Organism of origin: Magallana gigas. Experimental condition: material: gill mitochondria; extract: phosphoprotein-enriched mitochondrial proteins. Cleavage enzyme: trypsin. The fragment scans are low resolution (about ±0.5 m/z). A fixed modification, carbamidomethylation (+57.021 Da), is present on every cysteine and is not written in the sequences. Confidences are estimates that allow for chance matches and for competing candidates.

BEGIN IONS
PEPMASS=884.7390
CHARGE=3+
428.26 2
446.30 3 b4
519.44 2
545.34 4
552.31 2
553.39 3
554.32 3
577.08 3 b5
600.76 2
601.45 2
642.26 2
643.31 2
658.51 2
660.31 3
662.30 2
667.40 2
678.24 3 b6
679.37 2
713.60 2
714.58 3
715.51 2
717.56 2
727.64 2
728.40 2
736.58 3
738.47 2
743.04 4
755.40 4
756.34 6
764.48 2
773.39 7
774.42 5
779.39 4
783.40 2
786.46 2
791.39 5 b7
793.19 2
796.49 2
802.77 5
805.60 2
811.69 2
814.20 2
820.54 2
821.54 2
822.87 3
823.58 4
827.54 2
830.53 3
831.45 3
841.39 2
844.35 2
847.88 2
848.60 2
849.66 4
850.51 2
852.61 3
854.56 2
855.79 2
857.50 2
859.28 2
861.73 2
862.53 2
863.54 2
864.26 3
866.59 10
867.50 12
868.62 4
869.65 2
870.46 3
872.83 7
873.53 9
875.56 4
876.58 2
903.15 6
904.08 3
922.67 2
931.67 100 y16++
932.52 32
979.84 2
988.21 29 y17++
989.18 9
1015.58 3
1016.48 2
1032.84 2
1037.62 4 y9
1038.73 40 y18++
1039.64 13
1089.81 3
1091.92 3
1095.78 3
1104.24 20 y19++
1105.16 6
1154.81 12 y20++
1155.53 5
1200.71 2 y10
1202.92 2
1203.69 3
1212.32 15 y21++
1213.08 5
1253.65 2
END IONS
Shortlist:
  NDDTMTIGCCGLNYPIHSLELTK, probability 0.99
PTMs: only the fixed ones | Theoretical neutral mass: 2651.2030 Da | Precursor mass error: -2.9 ppm | Share of listed intensity explained: 43% | Backbone bonds with an ion: 8 of 22 | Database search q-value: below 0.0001 | Residues the ladder does not order: N1-D2, G8-N13, P15-K23